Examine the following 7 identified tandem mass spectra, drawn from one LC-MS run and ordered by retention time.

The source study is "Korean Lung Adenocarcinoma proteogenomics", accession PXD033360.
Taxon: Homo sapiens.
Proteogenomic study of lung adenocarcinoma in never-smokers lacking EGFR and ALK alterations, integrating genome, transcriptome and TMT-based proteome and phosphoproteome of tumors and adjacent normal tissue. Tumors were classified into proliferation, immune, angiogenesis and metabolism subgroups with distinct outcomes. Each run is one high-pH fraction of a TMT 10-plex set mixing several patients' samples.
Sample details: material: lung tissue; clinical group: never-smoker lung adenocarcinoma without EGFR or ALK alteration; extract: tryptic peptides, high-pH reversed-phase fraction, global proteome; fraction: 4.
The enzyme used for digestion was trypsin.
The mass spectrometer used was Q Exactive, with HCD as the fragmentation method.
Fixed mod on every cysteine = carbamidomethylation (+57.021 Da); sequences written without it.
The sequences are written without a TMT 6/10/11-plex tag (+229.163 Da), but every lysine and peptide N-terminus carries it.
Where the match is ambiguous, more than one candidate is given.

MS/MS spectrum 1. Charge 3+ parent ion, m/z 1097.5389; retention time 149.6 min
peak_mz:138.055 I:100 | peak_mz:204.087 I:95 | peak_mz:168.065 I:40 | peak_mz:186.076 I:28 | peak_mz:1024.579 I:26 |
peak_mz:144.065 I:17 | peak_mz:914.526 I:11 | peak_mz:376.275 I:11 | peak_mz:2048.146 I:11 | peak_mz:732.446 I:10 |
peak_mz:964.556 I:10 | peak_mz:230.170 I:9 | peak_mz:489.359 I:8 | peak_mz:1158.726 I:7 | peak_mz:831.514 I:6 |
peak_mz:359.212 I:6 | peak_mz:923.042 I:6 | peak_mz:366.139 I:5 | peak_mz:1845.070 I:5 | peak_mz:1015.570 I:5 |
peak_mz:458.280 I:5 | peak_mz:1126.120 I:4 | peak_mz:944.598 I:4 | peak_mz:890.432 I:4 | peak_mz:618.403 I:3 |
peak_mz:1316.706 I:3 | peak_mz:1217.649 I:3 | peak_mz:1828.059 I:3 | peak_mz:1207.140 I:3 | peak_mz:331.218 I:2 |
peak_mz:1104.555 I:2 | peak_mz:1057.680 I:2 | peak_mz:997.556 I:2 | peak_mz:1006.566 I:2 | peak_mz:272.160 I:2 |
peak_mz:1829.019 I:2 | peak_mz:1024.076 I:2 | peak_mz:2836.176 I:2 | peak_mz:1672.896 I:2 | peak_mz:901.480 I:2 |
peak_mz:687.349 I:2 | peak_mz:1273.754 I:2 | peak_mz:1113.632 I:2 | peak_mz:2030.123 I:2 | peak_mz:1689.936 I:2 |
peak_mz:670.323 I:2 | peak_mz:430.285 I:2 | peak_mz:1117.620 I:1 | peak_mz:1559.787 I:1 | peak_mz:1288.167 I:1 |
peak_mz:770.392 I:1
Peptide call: EVN(HexNAc4Hex3Fuc1)DTLLVNELK with an M+1 precursor
Confidence in the match: strong, 90%
Intensity explained: 87%; From protein: Periostin (POSTN, Q15063); Measured neutral mass: 3289.595 Da (M+1 peak)
Peaks accounted for:
138.055: HexNAc fragment
144.065: HexNAc fragment
168.065: HexNAc-2H2O
186.076: HexNAc-H2O
204.087: HexNAc
230.170: cleaved tag
331.218: a1
359.212: b1
366.139: HexHexNAc
376.275: y1
430.285: a2
458.280: b2
489.359: y2
618.403: y3
670.323: b4-NH3
687.349: b4
732.446: y4
770.392: b5-H2O
831.514: y5
901.480: b6
923.042: Y0^2
944.598: y6
1024.579: Y1^2
1057.680: y7
1113.632: b8
1126.120: Y2^2
1158.726: y8
1207.140: Y3^2
1273.754: y9
1288.167: Y4^2
1845.070: Y0
2048.146: Y1

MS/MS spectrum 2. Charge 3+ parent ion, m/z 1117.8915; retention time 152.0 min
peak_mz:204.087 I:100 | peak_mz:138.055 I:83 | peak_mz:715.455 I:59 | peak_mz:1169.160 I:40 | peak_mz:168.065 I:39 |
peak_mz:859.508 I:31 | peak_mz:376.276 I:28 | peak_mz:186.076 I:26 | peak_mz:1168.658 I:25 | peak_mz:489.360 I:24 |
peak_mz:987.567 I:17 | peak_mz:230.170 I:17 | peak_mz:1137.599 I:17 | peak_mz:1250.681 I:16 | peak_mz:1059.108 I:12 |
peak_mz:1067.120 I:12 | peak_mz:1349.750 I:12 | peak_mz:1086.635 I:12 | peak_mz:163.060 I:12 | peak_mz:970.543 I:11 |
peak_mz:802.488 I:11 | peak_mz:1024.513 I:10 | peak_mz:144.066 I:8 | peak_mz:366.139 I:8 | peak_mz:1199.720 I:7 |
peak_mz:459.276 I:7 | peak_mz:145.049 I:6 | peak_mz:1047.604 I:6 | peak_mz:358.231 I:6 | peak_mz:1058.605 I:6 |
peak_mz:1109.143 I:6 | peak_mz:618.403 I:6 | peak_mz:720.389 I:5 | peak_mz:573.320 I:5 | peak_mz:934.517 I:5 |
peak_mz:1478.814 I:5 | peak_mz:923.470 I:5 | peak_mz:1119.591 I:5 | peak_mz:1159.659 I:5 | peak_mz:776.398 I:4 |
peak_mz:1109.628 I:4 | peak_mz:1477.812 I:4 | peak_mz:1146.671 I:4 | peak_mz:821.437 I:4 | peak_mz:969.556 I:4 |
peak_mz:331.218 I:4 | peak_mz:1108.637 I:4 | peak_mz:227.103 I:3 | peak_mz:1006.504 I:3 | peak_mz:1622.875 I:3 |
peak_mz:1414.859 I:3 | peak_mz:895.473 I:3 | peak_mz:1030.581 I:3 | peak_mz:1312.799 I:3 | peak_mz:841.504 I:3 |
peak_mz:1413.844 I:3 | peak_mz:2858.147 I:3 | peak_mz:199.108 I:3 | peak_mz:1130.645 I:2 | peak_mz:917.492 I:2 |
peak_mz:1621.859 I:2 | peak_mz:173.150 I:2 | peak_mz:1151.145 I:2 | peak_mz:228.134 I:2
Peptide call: TQN(HexNAc2Hex5)FTLLVQGSPELK with an M+2 precursor
Confidence in the match: strong, 90%
Intensity explained: 81%; From protein: Basal cell adhesion molecule (BCAM, P50895); Measured neutral mass: 3350.653 Da (M+2 peak)
Peaks accounted for:
138.055: HexNAc fragment
144.066: HexNAc fragment
168.065: HexNAc-2H2O
186.076: HexNAc-H2O
199.108: int. PE-CO
204.087: HexNAc
227.103: int. PE
228.134: int. VQ
230.170: cleaved tag
331.218: b1
358.231: y4^2
366.139: HexHexNAc
376.276: y1
459.276: b2
489.360: y2
573.320: b3
618.403: y3
715.455: y4
720.389: b4
802.488: y5
821.437: b5
841.504: y6-H2O
859.508: y6
917.492: b6-NH3
934.517: b6
969.556: y7-H2O
970.543: y7-NH3
987.567: y7
1030.581: b7-NH3
1047.604: b7
1067.120: Y0^2
1086.635: y8
1146.671: b8
1168.658: Y1^2
1169.160: Y1^2 isotope
1199.720: y9
1312.799: y10
1413.844: y11
1414.859: y11 isotope

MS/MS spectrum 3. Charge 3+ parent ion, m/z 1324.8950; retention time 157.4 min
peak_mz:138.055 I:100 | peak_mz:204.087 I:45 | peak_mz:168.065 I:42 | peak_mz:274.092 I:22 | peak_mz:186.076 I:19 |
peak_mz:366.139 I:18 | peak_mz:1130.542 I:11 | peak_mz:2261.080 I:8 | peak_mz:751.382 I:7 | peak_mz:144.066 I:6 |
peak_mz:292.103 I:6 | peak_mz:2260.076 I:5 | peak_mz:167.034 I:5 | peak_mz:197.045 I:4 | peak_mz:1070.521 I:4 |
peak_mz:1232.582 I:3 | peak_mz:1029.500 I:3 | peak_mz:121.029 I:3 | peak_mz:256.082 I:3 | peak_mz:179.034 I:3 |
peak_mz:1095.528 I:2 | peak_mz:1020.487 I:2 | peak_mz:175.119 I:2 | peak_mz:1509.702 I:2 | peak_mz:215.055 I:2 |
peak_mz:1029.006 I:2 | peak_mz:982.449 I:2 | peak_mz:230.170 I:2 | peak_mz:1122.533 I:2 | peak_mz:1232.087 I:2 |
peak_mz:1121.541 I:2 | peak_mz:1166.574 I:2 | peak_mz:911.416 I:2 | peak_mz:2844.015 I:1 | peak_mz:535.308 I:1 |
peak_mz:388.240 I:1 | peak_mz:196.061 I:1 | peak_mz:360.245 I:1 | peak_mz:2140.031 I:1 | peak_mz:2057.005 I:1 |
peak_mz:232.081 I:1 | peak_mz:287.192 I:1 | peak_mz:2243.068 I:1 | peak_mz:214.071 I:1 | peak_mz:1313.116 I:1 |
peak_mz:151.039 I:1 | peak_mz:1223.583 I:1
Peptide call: GTFTDCALAN(HexNAc4Hex5NeuAc1)MTEQIR with an M+2 precursor
Confidence in the match: strong, 90%
Intensity explained: 89%; From protein: Collagen alpha-2(VI) chain (COL6A2, P12110); Measured neutral mass: 3971.663 Da (M+2 peak)
Peaks accounted for:
138.055: HexNAc fragment
144.066: HexNAc fragment
168.065: HexNAc-2H2O
175.119: y1
186.076: HexNAc-H2O
204.087: HexNAc
230.170: cleaved tag
274.092: NeuAc-H2O
287.192: b1
292.103: NeuAc
360.245: a2
366.139: HexHexNAc
388.240: b2
535.308: b3
751.382: b5
911.416: b6
982.449: b7
1029.006: Y0^2
1029.500: Y0^2 isotope
1095.528: b8
1130.542: Y1^2
1166.574: b9
1232.087: Y2^2
1232.582: Y2^2 isotope
1313.116: Y3^2
2057.005: Y0
2260.076: Y1
2261.080: Y1 isotope

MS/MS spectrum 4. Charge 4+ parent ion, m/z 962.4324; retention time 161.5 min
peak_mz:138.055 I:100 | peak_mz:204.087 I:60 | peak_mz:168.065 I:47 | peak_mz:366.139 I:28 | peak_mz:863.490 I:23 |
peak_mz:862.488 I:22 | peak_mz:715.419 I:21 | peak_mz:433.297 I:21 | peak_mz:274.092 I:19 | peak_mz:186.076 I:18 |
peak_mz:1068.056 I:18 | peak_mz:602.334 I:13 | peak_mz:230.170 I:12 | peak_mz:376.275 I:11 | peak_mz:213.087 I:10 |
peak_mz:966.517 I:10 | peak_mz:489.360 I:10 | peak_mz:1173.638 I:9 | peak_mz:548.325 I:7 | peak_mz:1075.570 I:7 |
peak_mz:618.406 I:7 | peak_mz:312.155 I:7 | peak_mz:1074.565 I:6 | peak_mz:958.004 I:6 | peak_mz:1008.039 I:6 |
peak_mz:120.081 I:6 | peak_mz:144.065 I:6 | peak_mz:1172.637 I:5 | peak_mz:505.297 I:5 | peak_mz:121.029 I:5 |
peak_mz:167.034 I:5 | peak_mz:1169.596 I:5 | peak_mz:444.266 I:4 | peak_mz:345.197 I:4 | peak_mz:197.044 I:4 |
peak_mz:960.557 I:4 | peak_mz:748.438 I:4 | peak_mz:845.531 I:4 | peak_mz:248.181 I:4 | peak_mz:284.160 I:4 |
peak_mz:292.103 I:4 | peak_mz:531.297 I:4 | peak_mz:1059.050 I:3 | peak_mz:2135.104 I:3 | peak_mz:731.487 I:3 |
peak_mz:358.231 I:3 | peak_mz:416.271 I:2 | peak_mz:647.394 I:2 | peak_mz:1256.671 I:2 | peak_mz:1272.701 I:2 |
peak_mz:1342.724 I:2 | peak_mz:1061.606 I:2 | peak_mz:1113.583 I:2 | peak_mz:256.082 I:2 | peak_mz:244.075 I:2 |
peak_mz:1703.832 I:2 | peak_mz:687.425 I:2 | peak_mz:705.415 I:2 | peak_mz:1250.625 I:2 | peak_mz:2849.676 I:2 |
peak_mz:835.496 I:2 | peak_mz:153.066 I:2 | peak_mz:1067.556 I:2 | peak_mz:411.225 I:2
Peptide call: GAFISN(HexNAc4Hex5NeuAc1)FSMTVDGK with an M+1 precursor
Confidence in the match: strong, 90%
Intensity explained: 64%; From protein: Inter-alpha-trypsin inhibitor heavy chain H2 (ITIH2, P19823); Measured neutral mass: 3845.700 Da (M+1 peak)
Peaks accounted for:
120.081: imm F
138.055: HexNAc fragment
144.065: HexNAc fragment
168.065: HexNAc-2H2O
186.076: HexNAc-H2O
204.087: HexNAc
230.170: cleaved tag
274.092: NeuAc-H2O
292.103: NeuAc
358.231: b2
366.139: HexHexNAc
376.275: y1
416.271: y2-NH3
433.297: y2
505.297: b3
531.297: y3-NH3
548.325: y3
647.394: y4
705.415: b5
748.438: y5
966.517: b7
1068.056: Y1^2
1113.583: y8
1169.596: Y2^2
1250.625: Y3^2
2135.104: Y1

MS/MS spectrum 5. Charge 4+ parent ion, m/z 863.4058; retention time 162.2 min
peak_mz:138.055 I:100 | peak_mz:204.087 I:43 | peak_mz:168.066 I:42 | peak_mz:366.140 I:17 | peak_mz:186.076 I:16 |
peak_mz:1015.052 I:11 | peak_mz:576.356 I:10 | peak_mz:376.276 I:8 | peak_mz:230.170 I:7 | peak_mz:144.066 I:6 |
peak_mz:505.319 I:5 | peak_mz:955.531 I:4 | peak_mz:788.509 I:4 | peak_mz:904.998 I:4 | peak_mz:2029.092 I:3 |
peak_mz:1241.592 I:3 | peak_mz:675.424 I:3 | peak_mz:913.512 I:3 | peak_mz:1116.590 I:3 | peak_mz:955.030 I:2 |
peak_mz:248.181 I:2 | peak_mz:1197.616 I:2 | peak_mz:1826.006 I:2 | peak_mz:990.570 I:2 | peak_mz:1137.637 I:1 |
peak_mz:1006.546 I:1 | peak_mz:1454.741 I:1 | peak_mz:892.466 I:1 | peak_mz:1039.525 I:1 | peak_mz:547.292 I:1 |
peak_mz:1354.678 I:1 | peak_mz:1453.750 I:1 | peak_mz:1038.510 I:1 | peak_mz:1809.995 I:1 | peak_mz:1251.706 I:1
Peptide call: N(HexNAc4Hex5)MTLFSDLVAEK with an M+2 precursor
Confidence in the match: strong, 90%
Intensity explained: 92%; From protein: Collagen alpha-2(VI) chain (COL6A2, P12110); Measured neutral mass: 3449.594 Da (M+2 peak)
Peaks accounted for:
138.055: HexNAc fragment
144.066: HexNAc fragment
168.066: HexNAc-2H2O
186.076: HexNAc-H2O
204.087: HexNAc
230.170: cleaved tag
366.140: HexHexNAc
376.276: y1
505.319: y2
576.356: y3
675.424: y4
788.509: y5
913.512: Y0^2
990.570: y7
1015.052: Y1^2
1038.510: b7
1116.590: Y2^2
1137.637: y8
1197.616: Y3^2
1826.006: Y0
2029.092: Y1

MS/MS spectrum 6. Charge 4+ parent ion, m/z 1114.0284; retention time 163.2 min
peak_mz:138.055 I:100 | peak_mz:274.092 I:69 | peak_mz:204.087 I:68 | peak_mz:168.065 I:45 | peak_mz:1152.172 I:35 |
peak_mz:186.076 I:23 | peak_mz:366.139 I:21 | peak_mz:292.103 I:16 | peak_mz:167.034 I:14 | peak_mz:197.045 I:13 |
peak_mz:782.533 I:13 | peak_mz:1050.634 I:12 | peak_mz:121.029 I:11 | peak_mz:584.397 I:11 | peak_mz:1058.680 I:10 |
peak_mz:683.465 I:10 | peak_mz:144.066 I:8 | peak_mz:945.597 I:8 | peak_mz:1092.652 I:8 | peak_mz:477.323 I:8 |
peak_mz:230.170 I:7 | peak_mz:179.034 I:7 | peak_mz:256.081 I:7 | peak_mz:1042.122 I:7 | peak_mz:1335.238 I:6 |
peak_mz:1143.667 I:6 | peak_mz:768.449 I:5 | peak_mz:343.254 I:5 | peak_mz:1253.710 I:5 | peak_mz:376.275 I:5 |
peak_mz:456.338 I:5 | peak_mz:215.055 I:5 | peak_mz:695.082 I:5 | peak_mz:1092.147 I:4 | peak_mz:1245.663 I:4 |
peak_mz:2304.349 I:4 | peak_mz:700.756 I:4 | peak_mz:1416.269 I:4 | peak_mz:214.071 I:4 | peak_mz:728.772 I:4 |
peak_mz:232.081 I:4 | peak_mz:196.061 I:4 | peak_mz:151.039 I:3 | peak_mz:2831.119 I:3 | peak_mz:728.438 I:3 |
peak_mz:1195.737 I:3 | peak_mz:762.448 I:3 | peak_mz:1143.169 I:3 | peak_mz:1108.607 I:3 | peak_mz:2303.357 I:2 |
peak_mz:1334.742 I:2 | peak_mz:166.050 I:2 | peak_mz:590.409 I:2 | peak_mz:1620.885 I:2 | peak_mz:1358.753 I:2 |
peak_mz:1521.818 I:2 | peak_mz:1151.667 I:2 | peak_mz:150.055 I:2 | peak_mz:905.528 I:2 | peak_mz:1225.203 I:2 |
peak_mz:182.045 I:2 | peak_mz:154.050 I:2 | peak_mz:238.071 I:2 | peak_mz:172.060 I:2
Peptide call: LLQVVYLHSNN(HexNAc4Hex5Fuc1NeuAc2)ITK with an M+2 precursor
Confidence in the match: strong, 90%
Intensity explained: 77%; From protein: Biglycan (BGN, P21810); Measured neutral mass: 4452.084 Da (M+2 peak)
Peaks accounted for:
138.055: HexNAc fragment
144.066: HexNAc fragment
168.065: HexNAc-2H2O
186.076: HexNAc-H2O
204.087: HexNAc
230.170: cleaved tag
274.092: NeuAc-H2O
292.103: NeuAc
343.254: b1
366.139: HexHexNAc
376.275: y1
456.338: b2
477.323: y2
584.397: b3
590.409: y3
683.465: b4
700.756: Y0^3
768.449: Y1^3
782.533: b5
905.528: y6
945.597: b6
1050.634: Y0^2
1058.680: b7
1152.172: Y1^2
1195.737: b8
1225.203: Y1+Fuc^2
1253.710: Y2^2
1334.742: Y3^2
1335.238: Y3^2 isotope

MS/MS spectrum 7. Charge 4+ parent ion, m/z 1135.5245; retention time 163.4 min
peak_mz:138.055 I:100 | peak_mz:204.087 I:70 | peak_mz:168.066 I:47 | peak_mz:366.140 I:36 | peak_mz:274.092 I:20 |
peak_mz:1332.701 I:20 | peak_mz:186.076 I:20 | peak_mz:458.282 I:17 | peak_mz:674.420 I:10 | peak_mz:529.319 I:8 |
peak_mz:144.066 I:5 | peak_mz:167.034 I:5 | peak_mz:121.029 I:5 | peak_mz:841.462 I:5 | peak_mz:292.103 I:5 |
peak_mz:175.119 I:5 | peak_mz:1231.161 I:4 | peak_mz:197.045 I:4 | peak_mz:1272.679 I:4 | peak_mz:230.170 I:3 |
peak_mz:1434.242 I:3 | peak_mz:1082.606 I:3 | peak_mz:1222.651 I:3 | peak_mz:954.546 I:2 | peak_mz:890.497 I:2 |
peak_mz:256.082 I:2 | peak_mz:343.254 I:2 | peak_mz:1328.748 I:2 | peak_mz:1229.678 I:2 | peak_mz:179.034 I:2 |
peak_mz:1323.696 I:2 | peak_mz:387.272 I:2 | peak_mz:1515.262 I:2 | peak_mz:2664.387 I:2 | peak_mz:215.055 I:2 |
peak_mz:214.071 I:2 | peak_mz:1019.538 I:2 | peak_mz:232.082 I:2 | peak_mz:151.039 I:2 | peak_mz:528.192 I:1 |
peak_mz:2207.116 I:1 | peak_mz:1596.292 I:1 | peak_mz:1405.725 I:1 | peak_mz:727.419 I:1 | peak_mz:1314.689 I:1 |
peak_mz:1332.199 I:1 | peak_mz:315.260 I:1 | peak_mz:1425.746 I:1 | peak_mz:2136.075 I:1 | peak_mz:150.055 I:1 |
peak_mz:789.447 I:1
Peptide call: LDAPTNLQFVNETDSTVLVR with an N-glycan of about 2077 Da, composition not settled, taking the precursor as the M+1 isotope peak
Confidence in the match: strong, 90%
Measured neutral mass: 4538.069 Da
Peaks accounted for:
138.055: HexNAc fragment
144.066: HexNAc fragment
168.066: HexNAc-2H2O
175.119: y1
186.076: HexNAc-H2O
204.087: HexNAc
230.170: cleaved tag
315.260: a1
343.254: b1
366.140: HexHexNAc
387.272: y3
458.282: b2
528.192: Hex2HexNAc
529.319: b3
674.420: y6
727.419: b5
789.447: y7
841.462: b6
890.497: y8
954.546: b7
1019.538: y9
1082.606: b8
1229.678: b9
1231.161: Y0^2
1328.748: b10
1332.701: Y1^2
1405.725: Y1+Fuc^2
1434.242: Y2^2
1515.262: Y3^2
1596.292: Y4^2
2664.387: Y1